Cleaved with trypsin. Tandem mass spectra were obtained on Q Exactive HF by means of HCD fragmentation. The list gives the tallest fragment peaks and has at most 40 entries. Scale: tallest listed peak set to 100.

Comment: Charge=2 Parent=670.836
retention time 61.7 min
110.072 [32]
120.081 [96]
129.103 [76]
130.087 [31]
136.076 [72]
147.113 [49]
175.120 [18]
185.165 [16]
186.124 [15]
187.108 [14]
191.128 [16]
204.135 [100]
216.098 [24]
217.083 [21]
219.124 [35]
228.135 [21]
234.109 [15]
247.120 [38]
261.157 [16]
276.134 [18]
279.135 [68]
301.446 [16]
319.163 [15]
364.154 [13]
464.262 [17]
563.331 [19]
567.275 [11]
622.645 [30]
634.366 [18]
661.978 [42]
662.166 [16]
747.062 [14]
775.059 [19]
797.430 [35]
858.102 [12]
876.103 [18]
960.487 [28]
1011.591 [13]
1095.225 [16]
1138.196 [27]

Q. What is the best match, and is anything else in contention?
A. VNHLVAYYFQS
ID confidence: 0.99

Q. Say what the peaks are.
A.
H immonium 110.072
F immonium 120.081
Y immonium 136.076
a2 186.124
y2-H2O 216.098
y2-NH3 217.083
y2 234.109
y3-NH3 364.154
b4 464.262
b5 563.331
b6 634.366
b7 797.430
b8 960.487